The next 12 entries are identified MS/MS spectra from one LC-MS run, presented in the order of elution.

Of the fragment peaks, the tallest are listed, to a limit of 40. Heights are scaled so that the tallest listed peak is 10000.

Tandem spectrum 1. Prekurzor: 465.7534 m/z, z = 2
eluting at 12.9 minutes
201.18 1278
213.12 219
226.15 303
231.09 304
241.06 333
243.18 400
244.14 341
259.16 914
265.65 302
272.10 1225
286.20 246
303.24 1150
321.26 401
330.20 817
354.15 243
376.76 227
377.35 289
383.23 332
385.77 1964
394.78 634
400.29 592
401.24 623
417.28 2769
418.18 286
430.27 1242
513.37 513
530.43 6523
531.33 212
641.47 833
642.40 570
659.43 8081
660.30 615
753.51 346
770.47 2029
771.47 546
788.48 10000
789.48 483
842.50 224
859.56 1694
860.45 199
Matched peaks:
303.24: y2
417.28: y3
530.43: y4
659.43: y5
330.20: y5++
788.48: y6
394.78: y6++
859.56: y7
430.27: y7++
272.10: b3
401.24: b4
286.20: y2-NH3
400.29: y3-NH3
513.37: y4-NH3
641.47: y5-H2O
770.47: y6-H2O
385.77: y6-H2O++
842.50: y7-NH3
383.23: b4-H2O
418.18: y3 13C
531.33: y4 13C
660.30: y5 13C
789.48: y6 13C
860.45: y7 13C
Peptide matches:
  AAEELNKR [very strong]

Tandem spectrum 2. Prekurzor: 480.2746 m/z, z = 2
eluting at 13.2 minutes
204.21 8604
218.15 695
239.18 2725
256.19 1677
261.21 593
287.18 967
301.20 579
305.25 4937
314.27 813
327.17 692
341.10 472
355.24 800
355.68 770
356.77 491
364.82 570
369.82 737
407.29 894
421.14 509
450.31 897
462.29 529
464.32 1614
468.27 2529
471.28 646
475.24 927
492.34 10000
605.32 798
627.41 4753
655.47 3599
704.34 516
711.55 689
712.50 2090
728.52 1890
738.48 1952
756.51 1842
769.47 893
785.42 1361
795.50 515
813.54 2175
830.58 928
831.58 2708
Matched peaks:
204.21: y2
305.25: y3
468.27: y4
605.32: y5
704.34: y6
256.19: b2
355.24: b3
492.34: b4
655.47: b5
756.51: b6
813.54: b7
407.29: b7++
287.18: y3-H2O
450.31: y4-H2O
239.18: b2-NH3
475.24: b4-NH3
738.48: b6-H2O
795.50: b7-H2O
327.17: a3
464.32: a4
627.41: a5
471.28: precursor-H2O++
Peptide matches:
  VRVHYTGK [very strong]

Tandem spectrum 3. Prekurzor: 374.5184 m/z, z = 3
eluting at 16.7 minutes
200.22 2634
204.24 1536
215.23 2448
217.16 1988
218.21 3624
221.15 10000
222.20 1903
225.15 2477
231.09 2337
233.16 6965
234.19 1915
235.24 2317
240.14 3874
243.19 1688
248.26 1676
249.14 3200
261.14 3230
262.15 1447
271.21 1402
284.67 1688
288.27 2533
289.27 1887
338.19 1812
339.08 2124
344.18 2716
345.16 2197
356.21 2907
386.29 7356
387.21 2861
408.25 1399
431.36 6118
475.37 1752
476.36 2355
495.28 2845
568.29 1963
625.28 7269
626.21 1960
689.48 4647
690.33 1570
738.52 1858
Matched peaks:
204.24: y2
261.14: y3
408.25: y4
495.28: y5
248.26: y5++
689.48: y7
475.37: y9++
431.36: b8++
243.19: y3-H2O
690.33: y7 13C
Peptide matches:
  ATFIGHSM[Oxidation]GGK [very strong]

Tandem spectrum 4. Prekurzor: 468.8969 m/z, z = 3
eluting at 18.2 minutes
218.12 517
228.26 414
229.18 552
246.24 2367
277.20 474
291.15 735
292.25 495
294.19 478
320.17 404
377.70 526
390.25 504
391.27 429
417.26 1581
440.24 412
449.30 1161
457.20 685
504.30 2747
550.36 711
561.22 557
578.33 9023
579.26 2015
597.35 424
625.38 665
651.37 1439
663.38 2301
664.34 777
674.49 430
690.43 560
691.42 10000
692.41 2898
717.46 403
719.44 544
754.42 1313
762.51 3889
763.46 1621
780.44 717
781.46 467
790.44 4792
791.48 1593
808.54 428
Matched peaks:
417.26: y4
504.30: y5
651.37: y6
780.44: y7
294.19: b2
457.20: b3
229.18: b3++
625.38: b5
754.42: b6
377.70: b6++
277.20: b2-NH3
440.24: b3-NH3
597.35: a5
781.46: y7 13C
Peptide matches:
  HRYPAEFSGGQR [very strong]

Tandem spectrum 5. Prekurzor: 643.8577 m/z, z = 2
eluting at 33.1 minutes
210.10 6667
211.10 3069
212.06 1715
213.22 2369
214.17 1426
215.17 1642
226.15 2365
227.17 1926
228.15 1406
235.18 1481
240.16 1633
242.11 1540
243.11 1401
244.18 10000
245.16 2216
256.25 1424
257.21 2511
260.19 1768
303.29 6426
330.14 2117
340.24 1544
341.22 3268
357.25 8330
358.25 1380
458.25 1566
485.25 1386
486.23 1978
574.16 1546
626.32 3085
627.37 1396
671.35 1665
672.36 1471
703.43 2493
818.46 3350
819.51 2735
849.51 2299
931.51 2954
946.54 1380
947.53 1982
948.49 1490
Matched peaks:
244.18: y2
357.25: y3
485.25: y5
671.35: y7
818.46: y8
946.54: y9
213.22: b2
341.22: b3
226.15: y2-H2O
340.24: y3-NH3
358.25: y3 13C
Peptide matches:
  LVQQFADAGIPK [very strong]

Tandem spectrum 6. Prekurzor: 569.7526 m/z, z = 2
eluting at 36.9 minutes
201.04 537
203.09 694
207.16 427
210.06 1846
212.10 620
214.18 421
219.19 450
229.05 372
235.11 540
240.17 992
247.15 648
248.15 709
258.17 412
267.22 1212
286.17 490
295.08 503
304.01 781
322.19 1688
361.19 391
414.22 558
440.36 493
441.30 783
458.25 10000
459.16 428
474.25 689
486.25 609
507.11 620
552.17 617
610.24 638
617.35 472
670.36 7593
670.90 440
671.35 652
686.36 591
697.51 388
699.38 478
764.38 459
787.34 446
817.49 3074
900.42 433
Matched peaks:
361.19: y2
458.25: y3
670.36: y5
817.49: y6
322.19: b3
440.36: y3-H2O
304.01: b3-H2O
459.16: y3 13C
Peptide matches:
  SSM[Oxidation]FPDPWR [very strong]

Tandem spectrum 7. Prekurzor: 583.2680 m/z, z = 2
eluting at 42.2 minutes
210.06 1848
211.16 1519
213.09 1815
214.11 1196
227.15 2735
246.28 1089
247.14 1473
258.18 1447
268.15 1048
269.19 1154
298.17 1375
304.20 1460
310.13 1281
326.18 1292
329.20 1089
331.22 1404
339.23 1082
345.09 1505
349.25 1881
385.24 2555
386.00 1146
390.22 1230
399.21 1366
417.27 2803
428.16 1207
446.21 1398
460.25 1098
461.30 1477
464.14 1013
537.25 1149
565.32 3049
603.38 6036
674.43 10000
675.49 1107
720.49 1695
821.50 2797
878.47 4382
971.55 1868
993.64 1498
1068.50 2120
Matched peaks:
304.20: y2
417.27: y3
603.38: y4
674.43: y5
821.50: y6
878.47: y7
993.64: y8
345.09: b4
675.49: y5 13C
Peptide matches:
  DGDGFAWLER [very strong]

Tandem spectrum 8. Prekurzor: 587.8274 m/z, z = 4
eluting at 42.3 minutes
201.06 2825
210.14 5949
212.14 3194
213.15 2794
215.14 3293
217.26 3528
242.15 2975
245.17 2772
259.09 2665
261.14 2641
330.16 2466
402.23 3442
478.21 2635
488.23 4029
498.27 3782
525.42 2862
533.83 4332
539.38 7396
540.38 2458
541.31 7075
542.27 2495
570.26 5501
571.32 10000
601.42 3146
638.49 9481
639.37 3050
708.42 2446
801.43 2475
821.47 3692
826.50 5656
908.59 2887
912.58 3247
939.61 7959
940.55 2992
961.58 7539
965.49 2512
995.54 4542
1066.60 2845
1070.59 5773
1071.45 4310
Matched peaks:
402.23: y3
539.38: y4
638.49: y5
908.59: y8
995.54: y9
498.27: y9++
1066.60: y10
533.83: y10++
912.58: y17++
525.42: b5
826.50: b8
939.61: b9
1070.59: b10
965.49: b19-H2O++ or b19-NH3++
540.38: y4 13C
639.37: y5 13C
940.55: b9 13C
1071.45: b10 13C
Peptide matches:
  LAALRDEGIMLVASGNVVHNLR [very strong]

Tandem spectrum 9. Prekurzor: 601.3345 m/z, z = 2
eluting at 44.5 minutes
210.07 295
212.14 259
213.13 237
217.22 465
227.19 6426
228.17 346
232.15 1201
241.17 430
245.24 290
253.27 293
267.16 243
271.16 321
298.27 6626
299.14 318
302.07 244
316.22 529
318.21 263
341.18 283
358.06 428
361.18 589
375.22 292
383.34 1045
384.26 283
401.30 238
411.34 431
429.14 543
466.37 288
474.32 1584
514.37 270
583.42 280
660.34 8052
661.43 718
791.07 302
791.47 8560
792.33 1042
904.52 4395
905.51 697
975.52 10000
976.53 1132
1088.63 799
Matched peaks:
232.15: y2
361.18: y3
474.32: y4
660.34: y6
791.47: y7
904.52: y8
975.52: y9
1088.63: y10
227.19: b2
298.27: b3
411.34: b4
383.34: a4
514.37: a5
661.43: y6 13C
792.33: y7 13C
905.51: y8 13C
976.53: y9 13C
Peptide matches:
  LLAIMGELEGR [very strong]

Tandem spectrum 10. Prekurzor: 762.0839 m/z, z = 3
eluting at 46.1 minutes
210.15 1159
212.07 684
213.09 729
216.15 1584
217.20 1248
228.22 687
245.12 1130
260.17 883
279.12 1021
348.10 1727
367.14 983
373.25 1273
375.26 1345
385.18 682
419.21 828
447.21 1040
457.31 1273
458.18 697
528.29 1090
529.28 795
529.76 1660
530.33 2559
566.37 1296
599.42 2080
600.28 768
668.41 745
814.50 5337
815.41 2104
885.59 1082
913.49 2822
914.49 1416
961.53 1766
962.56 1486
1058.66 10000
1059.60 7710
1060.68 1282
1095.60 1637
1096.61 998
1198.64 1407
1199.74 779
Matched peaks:
375.26: y3
961.53: y8
1058.66: y9
529.76: y9++
528.29: b5
599.42: b6
814.50: b8
913.49: b9
457.31: b9++
245.12: y2-NH3
668.41: b7-H2O
1095.60: b11-H2O
600.28: b6 13C
815.41: b8 13C
914.49: b9 13C
1059.60: y9 13C
1096.61: b11-H2O 13C
Peptide matches:
  RNSGLASQVISIPPFQVDLSR [strong]

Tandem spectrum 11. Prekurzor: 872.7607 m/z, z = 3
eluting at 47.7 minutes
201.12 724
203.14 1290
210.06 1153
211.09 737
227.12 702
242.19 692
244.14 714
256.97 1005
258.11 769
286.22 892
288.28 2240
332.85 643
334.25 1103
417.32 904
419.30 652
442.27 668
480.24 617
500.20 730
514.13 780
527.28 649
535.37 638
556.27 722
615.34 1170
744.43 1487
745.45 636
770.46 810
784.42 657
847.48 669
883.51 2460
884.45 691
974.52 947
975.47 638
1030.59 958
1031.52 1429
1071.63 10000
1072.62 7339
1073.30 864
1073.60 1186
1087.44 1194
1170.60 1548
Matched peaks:
288.28: y2
417.32: y3
615.34: y5
744.43: y6
974.52: y8
1071.63: y9
1170.60: y10
256.97: b4++
770.46: b6
883.51: b7
442.27: b7++
1030.59: b8
1087.44: b9
745.45: y6 13C
884.45: b7 13C
975.47: y8 13C
1072.62: y9 13C
Peptide matches:
  LHNM[Oxidation]EELFGEVMVPTEEVVEIR [very strong]

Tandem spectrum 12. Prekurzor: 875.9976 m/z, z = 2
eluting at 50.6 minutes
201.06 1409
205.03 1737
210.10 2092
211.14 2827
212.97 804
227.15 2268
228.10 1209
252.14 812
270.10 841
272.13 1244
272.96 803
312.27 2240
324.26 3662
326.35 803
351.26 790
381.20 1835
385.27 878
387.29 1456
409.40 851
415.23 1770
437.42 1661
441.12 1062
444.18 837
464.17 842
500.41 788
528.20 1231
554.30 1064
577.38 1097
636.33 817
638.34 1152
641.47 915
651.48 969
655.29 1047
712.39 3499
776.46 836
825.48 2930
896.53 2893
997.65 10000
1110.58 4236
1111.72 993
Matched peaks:
312.27: y2
441.12: y3
554.30: y4
655.29: y5
712.39: y6
825.48: y7
896.53: y8
997.65: y9
1110.58: y10
205.03: b2
415.23: b4
528.20: b5
641.47: b6
638.34: y5-NH3
387.29: a4
500.41: a5
1111.72: y10 13C
Peptide matches:
  GM[Oxidation]PILLLTALGTIEHR [very strong]

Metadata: The digestion used trypsin. Fragmentation was done with HCD. Low-resolution MS/MS; allow 0.5 m/z on fragment masses.